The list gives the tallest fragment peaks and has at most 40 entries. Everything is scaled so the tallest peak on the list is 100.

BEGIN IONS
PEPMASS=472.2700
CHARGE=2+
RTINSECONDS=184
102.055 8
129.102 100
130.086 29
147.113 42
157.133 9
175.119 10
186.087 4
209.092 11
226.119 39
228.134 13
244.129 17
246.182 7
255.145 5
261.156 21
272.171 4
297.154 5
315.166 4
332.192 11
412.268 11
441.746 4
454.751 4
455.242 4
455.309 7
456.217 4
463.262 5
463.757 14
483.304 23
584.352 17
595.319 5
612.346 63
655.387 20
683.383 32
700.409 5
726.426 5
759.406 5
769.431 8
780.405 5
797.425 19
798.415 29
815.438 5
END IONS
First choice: RAALAEANK
ID confidence: 99%
Elemental formula: C39H70N14O13; Calculated mass: 942.5247 Da; Mass error: +0.8 ppm; Explained intensity: 74%; Bond coverage: 5 of 8; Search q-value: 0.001
Fragment matches: 147.113: y1 | 261.156: y2 | 332.192: y3 | 412.268: b4 | 483.304: b5 | 612.346: b6 | 683.383: b7 | 797.425: b8 | 129.102: y1-H2O | 130.086: y1-NH3 | 244.129: y2-NH3 | 315.166: y3-NH3 | 595.319: b6-NH3 | 780.405: b8-NH3 | 455.309: a5 | 584.352: a6 | 655.387: a7 | 769.431: a8 | 463.262: precursor-H2O^2+ | 463.757: precursor-NH3^2+ | 186.087: int(AN) | 102.055: Imm-E

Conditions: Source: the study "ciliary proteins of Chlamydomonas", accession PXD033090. The sample analysed here came from Chlamydomonas reinhardtii. Sample conditions: strain: 21gr (CC-1690, mt+); genotype: wild type; material: cilia. Digestion protease: trypsin. The instrument in this experiment was Q Exactive HF; ions were fragmented by HCD.